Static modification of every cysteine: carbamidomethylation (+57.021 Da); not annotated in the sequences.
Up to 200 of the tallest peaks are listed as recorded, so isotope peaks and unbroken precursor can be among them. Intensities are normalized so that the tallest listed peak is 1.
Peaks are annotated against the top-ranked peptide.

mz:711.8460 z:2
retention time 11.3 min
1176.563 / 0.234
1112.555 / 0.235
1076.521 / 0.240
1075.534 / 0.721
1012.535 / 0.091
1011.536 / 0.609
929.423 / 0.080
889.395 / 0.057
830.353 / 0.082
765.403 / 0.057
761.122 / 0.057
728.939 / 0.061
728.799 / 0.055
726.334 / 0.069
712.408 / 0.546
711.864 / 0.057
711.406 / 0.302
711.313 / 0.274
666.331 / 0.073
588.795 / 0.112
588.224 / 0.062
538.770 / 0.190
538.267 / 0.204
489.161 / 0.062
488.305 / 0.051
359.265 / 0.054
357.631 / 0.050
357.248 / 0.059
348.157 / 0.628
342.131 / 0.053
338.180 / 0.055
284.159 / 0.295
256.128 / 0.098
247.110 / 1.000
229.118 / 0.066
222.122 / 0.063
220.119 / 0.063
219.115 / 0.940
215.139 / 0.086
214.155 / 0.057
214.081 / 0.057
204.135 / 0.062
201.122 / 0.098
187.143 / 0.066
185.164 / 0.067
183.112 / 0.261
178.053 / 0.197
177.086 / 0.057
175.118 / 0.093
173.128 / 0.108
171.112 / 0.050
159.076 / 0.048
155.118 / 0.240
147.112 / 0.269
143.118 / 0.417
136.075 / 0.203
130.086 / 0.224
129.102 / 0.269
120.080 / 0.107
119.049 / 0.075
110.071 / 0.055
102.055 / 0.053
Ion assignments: 147.112 = y_1+ +K, 359.265 = y_3+ +LV, 488.305 = y_4+ +E, 1075.534 = y_9+, 538.267 = y_9++, 588.795 = y_10++ +T, 247.110 = b_2+ +M(+15.99)V, 348.157 = b_3+ +T, 129.102 = y_1-H2O+, 130.086 = y_1-NH3+, 1011.536 = y_9-CH4SO+, 183.112 = b_2-CH4SO+, 284.159 = b_3-CH4SO+, 219.115 = a_2+, 173.128 = VT-CO internal, 201.122 = VT internal, 229.118 = VE internal, 342.131 = PDE internal, 489.161 = PDEM(+15.99) internal, 102.055 = Imm-E, 220.119 = a_2+ 13C, 538.770 = y_9++ 13C, 1012.535 = y_9-CH4SO+ 13C
Proposed sequence: M(+15.99)VTPDEM(+15.99)VELVK
Confidence in the match: fairly high
Calculated monoisotopic mass: 1421.6782 Da
Mass error: -0.5 ppm
Share of listed intensity explained: 57%
Backbone bonds with an ion: 5 of 11
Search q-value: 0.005
Stretches of unproven order: M1-V2, P4-V8, L10-V11

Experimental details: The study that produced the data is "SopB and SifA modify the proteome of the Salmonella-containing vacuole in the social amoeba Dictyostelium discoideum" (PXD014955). The study's record names Dictyostelium discoideum and Salmonella enterica subsp. enterica serovar Typhimurium str. 14028S. The sample: fraction: gel slice 4. Protease for the digest: trypsin. The peptide ions were fragmented by HCD; the mass spectrometer was Q Exactive.